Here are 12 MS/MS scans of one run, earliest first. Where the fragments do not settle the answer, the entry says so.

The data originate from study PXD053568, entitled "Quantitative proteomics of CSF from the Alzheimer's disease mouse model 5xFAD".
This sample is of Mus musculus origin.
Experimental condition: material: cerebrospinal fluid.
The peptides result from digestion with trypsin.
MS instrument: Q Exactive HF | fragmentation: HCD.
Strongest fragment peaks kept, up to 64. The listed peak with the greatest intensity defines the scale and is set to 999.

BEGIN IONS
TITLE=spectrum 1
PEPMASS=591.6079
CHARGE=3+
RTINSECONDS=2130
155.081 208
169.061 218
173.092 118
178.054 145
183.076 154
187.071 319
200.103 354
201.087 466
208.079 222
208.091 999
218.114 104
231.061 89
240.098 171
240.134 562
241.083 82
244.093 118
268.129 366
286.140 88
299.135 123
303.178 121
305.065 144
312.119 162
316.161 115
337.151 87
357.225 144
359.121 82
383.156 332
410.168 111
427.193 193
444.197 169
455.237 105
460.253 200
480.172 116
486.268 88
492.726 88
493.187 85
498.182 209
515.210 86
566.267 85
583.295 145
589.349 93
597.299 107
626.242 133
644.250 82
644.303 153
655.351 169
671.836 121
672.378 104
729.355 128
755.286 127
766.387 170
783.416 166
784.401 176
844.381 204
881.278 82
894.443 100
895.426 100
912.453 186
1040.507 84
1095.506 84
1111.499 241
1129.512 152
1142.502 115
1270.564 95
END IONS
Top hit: EGVDDQESLRPSNQQA
Confidence: 90%
Alternative assignments: none
Assigned peaks: 169.06 -> b2-H2O; 187.07 -> b2; 200.10 -> y2-H2O; 201.09 -> y2-NH3; 218.11 -> y2; 268.13 -> b3-H2O; 286.14 -> b3; 299.14 -> internal-PSN; 357.23 -> internal-SLR; 359.12 -> internal-DDQ; 383.16 -> b4-H2O; 427.19 -> internal-PSNQ; 455.24 -> internal-RPSN; 486.27 -> internal-ESLR; 498.18 -> b5-H2O; 626.24 -> b6-H2O; 644.25 -> b6; 644.30 -> y6; 755.29 -> b7-H2O; 1111.50 -> b10-H2O; 1129.51 -> b10

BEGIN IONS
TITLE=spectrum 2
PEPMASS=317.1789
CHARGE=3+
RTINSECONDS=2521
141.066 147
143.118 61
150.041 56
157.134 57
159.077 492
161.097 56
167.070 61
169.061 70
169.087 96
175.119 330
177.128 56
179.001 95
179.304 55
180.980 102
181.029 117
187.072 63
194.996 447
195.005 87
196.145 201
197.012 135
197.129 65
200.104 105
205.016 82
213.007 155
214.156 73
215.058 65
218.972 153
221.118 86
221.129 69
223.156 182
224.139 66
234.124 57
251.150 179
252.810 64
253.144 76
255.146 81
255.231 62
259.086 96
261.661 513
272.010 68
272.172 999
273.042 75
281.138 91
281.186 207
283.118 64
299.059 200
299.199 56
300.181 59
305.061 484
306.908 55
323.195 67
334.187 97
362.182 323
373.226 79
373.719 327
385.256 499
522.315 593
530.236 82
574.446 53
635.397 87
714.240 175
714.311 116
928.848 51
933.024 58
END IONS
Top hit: DAQIHIPR
Confidence: 99%
Alternative assignments: none
Assigned peaks: 159.08 -> a2; 169.06 -> b2-H2O; 175.12 -> y1; 187.07 -> b2; 200.10 -> internal-AQ; 223.16 -> internal-IH-CO; 251.15 -> internal-IH; 255.15 -> y2-NH3; 261.66 -> y4²⁺; 272.17 -> y2; 373.72 -> y6-NH3²⁺; 385.26 -> y3; 522.32 -> y4; 635.40 -> y5

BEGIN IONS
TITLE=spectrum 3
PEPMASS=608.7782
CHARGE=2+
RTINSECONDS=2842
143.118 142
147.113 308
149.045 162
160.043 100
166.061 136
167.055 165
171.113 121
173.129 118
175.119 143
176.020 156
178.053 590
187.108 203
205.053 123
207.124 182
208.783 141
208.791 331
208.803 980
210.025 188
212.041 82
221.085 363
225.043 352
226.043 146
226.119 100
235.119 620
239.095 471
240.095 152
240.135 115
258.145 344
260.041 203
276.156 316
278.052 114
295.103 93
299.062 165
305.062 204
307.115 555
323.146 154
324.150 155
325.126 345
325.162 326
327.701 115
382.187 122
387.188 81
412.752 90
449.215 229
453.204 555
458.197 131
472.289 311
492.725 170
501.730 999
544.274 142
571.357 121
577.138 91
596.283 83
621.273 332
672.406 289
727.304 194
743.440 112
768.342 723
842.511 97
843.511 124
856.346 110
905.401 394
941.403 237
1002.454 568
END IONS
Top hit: (+27.99)-SVPHFSEEEK
Confidence: 75%
Alternative assignments: S(+27.99)VPHFSEEEK (15%)
The peaks do not settle the modification site.
Assigned peaks under the best match: 147.11 -> y1; 187.11 -> a2; 258.15 -> y2-H2O; 276.16 -> y2; 382.19 -> internal-PHF; 387.19 -> y3-H2O; 449.22 -> b4; 453.20 -> y7²⁺; 492.73 -> y8-H2O²⁺; 501.73 -> y8²⁺; 596.28 -> b5; 621.27 -> y5; 727.30 -> internal-PHFSEE; 768.34 -> y6; 905.40 -> y7; 941.40 -> b8; 1002.45 -> y8

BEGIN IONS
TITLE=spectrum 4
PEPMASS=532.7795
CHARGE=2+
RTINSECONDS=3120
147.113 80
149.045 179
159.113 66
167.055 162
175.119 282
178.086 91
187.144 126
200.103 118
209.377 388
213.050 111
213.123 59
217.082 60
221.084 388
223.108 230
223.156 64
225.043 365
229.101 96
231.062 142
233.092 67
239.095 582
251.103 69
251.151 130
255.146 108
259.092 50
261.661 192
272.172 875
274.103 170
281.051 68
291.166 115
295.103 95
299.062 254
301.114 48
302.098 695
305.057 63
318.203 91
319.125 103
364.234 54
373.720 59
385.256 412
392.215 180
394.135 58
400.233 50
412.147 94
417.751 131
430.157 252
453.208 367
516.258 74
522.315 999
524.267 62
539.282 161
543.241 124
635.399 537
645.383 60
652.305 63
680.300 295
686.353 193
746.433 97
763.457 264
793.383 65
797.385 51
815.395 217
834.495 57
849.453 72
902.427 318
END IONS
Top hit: (+27.99)-SDAQIHIPR
Confidence: 75%
Alternative assignments: S(+27.99)DAQIHIPR (15%)
The peaks do not settle the modification site.
Assigned peaks under the best match: 175.12 -> y1; 200.10 -> internal-AQ; 213.05 -> b2-H2O; 223.16 -> internal-IH-CO; 231.06 -> b2; 251.15 -> internal-IH; 255.15 -> y2-NH3; 261.66 -> y4²⁺; 272.17 -> y2; 274.10 -> a3; 302.10 -> b3; 318.20 -> y5²⁺; 364.23 -> internal-IHI; 373.72 -> y6-NH3²⁺; 385.26 -> y3; 412.15 -> b4-H2O; 417.75 -> y7²⁺; 430.16 -> b4; 522.32 -> y4; 524.27 -> parent-NH3²⁺; 543.24 -> b5; 635.40 -> y5; 652.31 -> a6; 680.30 -> b6; 746.43 -> y6-NH3; 763.46 -> y6; 793.38 -> b7; 834.50 -> y7

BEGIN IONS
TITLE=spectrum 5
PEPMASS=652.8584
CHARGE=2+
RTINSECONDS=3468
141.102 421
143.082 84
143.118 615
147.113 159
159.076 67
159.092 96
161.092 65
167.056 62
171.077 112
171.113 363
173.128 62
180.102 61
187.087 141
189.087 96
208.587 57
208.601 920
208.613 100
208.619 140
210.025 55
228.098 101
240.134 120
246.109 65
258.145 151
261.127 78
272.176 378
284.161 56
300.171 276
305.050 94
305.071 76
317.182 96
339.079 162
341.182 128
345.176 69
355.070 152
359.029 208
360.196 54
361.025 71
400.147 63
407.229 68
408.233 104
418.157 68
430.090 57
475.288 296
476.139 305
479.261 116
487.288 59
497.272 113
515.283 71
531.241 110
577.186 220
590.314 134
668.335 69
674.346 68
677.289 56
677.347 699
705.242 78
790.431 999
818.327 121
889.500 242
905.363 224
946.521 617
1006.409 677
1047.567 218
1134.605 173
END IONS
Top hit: GLSTGVISDSQIK
Confidence: 99%
Alternative assignments: none
Assigned peaks: 143.12 -> a2; 147.11 -> y1; 159.08 -> internal-TG; 161.09 -> internal-ST-CO; 171.08 -> internal-ST-H2O; 171.11 -> b2; 189.09 -> internal-ST; 228.10 -> internal-STG-H2O; 240.13 -> b3-H2O; 246.11 -> internal-STG; 258.15 -> b3; 341.18 -> b4-H2O; 345.18 -> internal-STGV; 418.16 -> internal-SDSQ; 475.29 -> y4; 487.29 -> a6; 497.27 -> b6-H2O; 515.28 -> b6; 590.31 -> y5; 677.35 -> y6; 790.43 -> y7; 889.50 -> y8; 946.52 -> y9; 1047.57 -> y10; 1134.61 -> y11

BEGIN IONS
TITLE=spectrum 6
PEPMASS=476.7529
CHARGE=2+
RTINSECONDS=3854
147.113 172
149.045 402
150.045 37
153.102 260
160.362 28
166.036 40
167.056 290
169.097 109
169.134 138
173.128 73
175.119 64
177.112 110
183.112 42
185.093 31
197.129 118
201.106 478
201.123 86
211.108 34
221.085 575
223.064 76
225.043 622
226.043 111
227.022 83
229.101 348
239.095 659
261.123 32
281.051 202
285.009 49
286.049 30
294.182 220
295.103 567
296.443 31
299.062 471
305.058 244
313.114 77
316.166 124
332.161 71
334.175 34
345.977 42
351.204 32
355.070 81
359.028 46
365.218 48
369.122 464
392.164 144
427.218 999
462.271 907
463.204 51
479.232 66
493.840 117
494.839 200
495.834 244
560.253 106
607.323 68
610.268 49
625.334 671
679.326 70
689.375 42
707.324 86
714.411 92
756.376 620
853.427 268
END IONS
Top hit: VPMYPAFK
Confidence: 99%
Alternative assignments: none
Assigned peaks: 147.11 -> y1; 169.13 -> a2; 197.13 -> b2; 294.18 -> y2; 316.17 -> internal-PAF; 332.16 -> internal-YPA; 365.22 -> y3; 392.16 -> internal-PMY; 427.22 -> y7²⁺; 462.27 -> y4; 463.20 -> internal-MYPA; 479.23 -> internal-YPAF; 560.25 -> internal-PMYPA; 625.33 -> y5; 707.32 -> internal-PMYPAF; 756.38 -> y6; 853.43 -> y7

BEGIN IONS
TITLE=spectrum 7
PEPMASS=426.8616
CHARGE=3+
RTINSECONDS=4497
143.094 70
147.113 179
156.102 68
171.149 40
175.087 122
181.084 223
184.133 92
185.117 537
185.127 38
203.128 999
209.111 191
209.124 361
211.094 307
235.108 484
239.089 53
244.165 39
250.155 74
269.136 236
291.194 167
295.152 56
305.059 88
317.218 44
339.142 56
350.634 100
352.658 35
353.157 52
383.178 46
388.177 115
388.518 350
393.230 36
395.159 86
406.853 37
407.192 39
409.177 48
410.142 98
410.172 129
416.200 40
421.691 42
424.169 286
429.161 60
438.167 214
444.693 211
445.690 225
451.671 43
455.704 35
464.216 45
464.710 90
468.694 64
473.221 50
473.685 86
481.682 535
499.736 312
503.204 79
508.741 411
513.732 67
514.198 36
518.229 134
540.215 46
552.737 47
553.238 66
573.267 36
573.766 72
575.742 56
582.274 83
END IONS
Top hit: DFANVYVDAVK + a calcium ion in place of two protons (+37.947 Da) (site open)
Confidence: 90%
Alternative assignments: none
Assigned peaks: 147.11 -> y1; 235.11 -> a2; 317.22 -> y3; 388.52 -> y10³⁺; 407.19 -> y7-H2O²⁺; 416.20 -> y7²⁺; 464.22 -> y8-H2O²⁺; 464.71 -> y8-NH3²⁺; 473.22 -> y8²⁺; 499.74 -> y9-H2O²⁺; 508.74 -> y9²⁺; 573.27 -> y10-H2O²⁺; 573.77 -> y10-NH3²⁺; 582.27 -> y10²⁺

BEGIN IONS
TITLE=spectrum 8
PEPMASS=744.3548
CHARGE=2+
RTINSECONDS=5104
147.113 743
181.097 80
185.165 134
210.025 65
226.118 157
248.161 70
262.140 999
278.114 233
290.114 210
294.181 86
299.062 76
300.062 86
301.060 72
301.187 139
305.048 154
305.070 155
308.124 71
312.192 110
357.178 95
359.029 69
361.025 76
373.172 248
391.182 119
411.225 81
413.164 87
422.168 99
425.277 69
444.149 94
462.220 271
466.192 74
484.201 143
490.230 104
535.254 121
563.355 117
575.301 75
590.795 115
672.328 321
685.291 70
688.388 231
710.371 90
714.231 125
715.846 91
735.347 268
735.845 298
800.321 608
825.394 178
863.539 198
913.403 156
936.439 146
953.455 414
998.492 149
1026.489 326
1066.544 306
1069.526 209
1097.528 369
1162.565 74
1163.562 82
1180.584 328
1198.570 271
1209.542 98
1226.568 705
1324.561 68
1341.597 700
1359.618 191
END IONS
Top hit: GSYNLQDLLAEDK plus a sodium ion in place of a proton (+21.982 Da), site not determined
Confidence: 90%
Alternative assignments: none
Assigned peaks: 147.11 -> y1; 262.14 -> y2; 278.11 -> internal-YN; 290.11 -> b3-H2O; 308.12 -> b3; 373.17 -> y3-H2O; 391.18 -> y3; 422.17 -> b4; 462.22 -> y4; 535.25 -> b5; 575.30 -> y5; 590.80 -> y10²⁺; 672.33 -> y11²⁺; 688.39 -> y6; 715.85 -> y12²⁺; 735.35 -> parent-H2O²⁺; 735.85 -> parent-NH3²⁺; 800.32 -> b7; 825.39 -> y7; 913.40 -> b8; 953.46 -> y8; 998.49 -> a9; 1026.49 -> b9; 1066.54 -> y9; 1069.53 -> a10; 1097.53 -> b10; 1162.57 -> y10-H2O; 1163.56 -> y10-NH3; 1180.58 -> y10; 1198.57 -> a11; 1209.54 -> b11-NH3; 1226.57 -> b11; 1324.56 -> b12-NH3; 1341.60 -> b12

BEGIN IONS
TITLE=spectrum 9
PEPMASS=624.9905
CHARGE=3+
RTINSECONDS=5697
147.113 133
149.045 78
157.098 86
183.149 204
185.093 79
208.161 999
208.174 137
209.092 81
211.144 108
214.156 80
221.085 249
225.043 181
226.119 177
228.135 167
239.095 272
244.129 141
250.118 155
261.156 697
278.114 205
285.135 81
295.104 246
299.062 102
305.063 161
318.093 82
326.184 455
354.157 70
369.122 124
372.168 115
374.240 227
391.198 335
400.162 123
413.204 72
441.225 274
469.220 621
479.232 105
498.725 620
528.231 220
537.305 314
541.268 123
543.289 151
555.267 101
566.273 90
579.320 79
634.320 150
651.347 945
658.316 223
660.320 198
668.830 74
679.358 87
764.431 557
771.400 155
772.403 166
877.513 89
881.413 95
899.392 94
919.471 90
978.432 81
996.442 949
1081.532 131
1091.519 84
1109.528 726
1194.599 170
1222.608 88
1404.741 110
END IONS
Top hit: PSFHPLSDDLINYINK
Confidence: 99%
Alternative assignments: none
Assigned peaks: 147.11 -> y1; 157.10 -> a2; 183.15 -> internal-PL-CO; 185.09 -> b2; 211.14 -> internal-PL; 228.14 -> internal-IN; 244.13 -> y2-NH3; 250.12 -> internal-NY-CO; 261.16 -> y2; 278.11 -> internal-NY; 285.14 -> internal-FH; 318.09 -> internal-SDD; 354.16 -> internal-SFH-H2O; 372.17 -> internal-SFH; 374.24 -> y3; 391.20 -> internal-INY; 413.20 -> internal-PLSD; 441.23 -> a4; 469.22 -> b4; 498.73 -> b9²⁺; 528.23 -> internal-PLSDD; 537.31 -> y4; 555.27 -> b10²⁺; 566.27 -> b5; 634.32 -> y5-NH3; 651.35 -> y5; 660.32 -> b12-NH3²⁺; 668.83 -> b12²⁺; 679.36 -> b6; 764.43 -> y6; 771.40 -> y13²⁺; 877.51 -> y7; 881.41 -> b8; 978.43 -> b9-H2O; 996.44 -> b9; 1081.53 -> a10; 1091.52 -> b10-H2O; 1109.53 -> b10; 1194.60 -> y10; 1222.61 -> b11; 1404.74 -> y12

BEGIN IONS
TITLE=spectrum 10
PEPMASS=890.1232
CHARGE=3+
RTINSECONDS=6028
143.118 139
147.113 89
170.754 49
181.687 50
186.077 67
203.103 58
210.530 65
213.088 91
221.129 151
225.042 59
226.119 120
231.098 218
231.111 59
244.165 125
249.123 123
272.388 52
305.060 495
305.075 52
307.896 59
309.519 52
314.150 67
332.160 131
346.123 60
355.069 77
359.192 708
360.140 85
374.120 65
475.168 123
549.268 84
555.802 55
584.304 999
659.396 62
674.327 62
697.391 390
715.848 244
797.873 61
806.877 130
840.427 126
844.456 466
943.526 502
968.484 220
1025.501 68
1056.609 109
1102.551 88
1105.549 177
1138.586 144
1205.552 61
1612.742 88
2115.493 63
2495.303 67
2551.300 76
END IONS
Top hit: FTTFSK(+57.02)AQGLTEEDIVFLPQPDK
Confidence: 70%
Alternative assignments: none
Assigned peaks: 147.11 -> y1; 203.10 -> internal-TT; 213.09 -> internal-PD; 221.13 -> a2; 226.12 -> internal-PQ; 231.10 -> internal-TE; 231.11 -> b2-H2O; 249.12 -> b2; 332.16 -> b3-H2O; 359.19 -> y3; 360.14 -> internal-TEE; 374.12 -> internal-EED; 475.17 -> internal-TEED; 584.30 -> y5; 697.39 -> y6; 797.87 -> b14-H2O²⁺; 806.88 -> b14²⁺; 840.43 -> b7; 844.46 -> y7; 943.53 -> y8; 968.48 -> b8; 1025.50 -> b9; 1056.61 -> y9; 1138.59 -> b10; 1612.74 -> b14

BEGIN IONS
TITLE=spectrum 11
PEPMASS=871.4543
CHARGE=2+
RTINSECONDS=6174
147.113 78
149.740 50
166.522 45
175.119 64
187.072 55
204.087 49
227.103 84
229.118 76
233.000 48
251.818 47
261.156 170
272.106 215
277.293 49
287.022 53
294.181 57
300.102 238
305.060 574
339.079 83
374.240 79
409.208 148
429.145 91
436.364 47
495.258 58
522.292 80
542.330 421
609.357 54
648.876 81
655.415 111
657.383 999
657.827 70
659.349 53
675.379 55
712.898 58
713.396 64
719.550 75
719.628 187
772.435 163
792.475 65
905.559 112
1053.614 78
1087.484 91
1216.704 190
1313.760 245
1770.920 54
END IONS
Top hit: C(+39.99)GVEPPVDIHLPALNK
Confidence: 70%
Alternative assignments: none
Assigned peaks: 147.11 -> y1; 227.10 -> internal-EP; 229.12 -> internal-VE; 261.16 -> y2; 272.11 -> a3; 294.18 -> internal-PPV; 300.10 -> b3; 374.24 -> y3; 409.21 -> internal-PPVD; 429.15 -> b4; 522.29 -> internal-PPVDI; 542.33 -> y5; 648.88 -> y12-NH3²⁺; 655.42 -> y6; 657.38 -> y12²⁺; 659.35 -> internal-PPVDIH; 675.38 -> internal-PVDIHL; 712.90 -> y13-H2O²⁺; 713.40 -> y13-NH3²⁺; 792.48 -> y7; 905.56 -> y8; 1087.48 -> b10; 1216.70 -> y11; 1313.76 -> y12

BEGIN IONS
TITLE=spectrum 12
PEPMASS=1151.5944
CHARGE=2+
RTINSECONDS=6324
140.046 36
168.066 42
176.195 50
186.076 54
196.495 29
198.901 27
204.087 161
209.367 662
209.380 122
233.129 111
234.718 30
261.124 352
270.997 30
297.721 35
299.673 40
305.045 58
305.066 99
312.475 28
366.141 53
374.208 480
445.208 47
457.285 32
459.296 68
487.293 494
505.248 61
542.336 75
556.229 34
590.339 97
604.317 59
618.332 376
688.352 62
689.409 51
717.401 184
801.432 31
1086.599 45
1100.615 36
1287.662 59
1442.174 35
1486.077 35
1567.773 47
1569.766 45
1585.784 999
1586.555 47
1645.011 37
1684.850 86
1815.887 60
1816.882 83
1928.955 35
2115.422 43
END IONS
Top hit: PYILMVPSNSDEIQLDIQAR
Confidence: 90%
Alternative assignments: none
Assigned peaks: 233.13 -> a2; 261.12 -> b2; 374.21 -> b3; 457.29 -> internal-ILMV; 459.30 -> a4; 487.29 -> b4; 590.34 -> a5; 618.33 -> b5; 689.41 -> a6; 717.40 -> b6; 1287.66 -> y11; 1567.77 -> y14-H2O; 1569.77 -> b14-H2O; 1585.78 -> y14; 1684.85 -> y15; 1815.89 -> b16; 1816.88 -> b16+i; 1928.96 -> b17